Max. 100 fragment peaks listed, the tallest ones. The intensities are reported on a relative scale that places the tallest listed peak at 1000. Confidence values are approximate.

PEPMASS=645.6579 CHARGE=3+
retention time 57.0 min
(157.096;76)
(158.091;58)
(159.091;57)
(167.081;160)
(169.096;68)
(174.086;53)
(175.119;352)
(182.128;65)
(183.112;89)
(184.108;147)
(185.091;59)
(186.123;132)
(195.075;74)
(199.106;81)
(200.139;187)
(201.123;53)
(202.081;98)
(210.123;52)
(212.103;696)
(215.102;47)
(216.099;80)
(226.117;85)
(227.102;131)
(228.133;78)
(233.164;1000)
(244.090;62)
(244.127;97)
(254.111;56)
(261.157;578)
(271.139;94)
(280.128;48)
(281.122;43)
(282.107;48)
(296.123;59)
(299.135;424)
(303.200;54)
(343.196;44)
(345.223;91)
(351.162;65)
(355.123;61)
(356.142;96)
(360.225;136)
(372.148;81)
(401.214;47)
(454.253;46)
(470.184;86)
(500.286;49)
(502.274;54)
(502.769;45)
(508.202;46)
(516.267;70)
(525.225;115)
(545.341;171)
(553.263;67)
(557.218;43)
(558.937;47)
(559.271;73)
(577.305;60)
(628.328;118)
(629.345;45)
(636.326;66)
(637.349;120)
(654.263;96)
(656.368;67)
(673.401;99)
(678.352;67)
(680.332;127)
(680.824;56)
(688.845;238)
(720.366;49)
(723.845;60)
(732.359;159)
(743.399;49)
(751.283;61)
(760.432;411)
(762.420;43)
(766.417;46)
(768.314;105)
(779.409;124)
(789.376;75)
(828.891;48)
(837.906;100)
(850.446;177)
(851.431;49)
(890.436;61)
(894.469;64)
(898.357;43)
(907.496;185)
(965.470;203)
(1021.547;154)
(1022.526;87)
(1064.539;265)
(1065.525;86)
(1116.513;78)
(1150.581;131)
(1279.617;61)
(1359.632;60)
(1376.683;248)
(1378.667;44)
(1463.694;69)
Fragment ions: 360.225 = y3+ +VNK | 545.341 = y4+ +K[+57.0215] | 673.401 = y5+ +Q | 760.432 = y6+ +S | 907.496 = y7+ +F | 454.253 = y7++ | 1021.547 = y8+ +N | 1150.581 = y9+ +E | 1279.617 = y10+ +E | 1376.683 = y11+ +P | 688.845 = y11++ | 1463.694 = y12+ +S | 732.359 = y12++ | 789.376 = y13++ +N | 558.937 = y14+++ +P | 261.157 = b2+ +IF | 837.906 = b14++ | 244.127 = y2-NH3+ | 343.196 = y3-NH3+ | 656.368 = y5-NH3+ | 743.399 = y6-NH3+ | 502.274 = y8-H2O++ | 502.769 = y8-NH3++ | 1359.632 = y11-NH3+ | 680.332 = y11-NH3++ | 723.845 = y12-NH3++ | 828.891 = b14-H2O++ | 233.164 = a2+ | 281.122 = internal PNS-H2O | 299.135 = internal PNS | 356.142 = internal PEE | 401.214 = internal SQK[+57.0215] | 470.184 = internal PEEN | 525.225 = internal PNSPE | 559.271 = y14+++ isotope
Best hit: IFPNSPEENFSQK[+57.0215]VNK (prob. 90%)
Modified residues: carbamidomethylation on K13 | Elemental formula: C86H131N23O28 | Error: -0.8 ppm | Matched intensity: 47% | Backbone bonds with an ion: 13 of 15 | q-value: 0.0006 | From protein: Large ribosomal subunit protein uL4 (rplD, Q1LI38) | Residues whose order the peaks leave open: I1-F2, N15-K16

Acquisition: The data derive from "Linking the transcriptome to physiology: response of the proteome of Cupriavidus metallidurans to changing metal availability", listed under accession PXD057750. The origin of the sample is Cupriavidus metallidurans CH34. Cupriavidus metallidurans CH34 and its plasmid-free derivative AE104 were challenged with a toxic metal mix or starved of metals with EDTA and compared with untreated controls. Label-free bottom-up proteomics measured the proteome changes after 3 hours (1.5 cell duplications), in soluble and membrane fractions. The sample: medium: Tris-buffered mineral salt medium with sodium gluconate. Digestion protease: trypsin. Mass spectrometer Orbitrap Exploris 480, fragmentation HCD.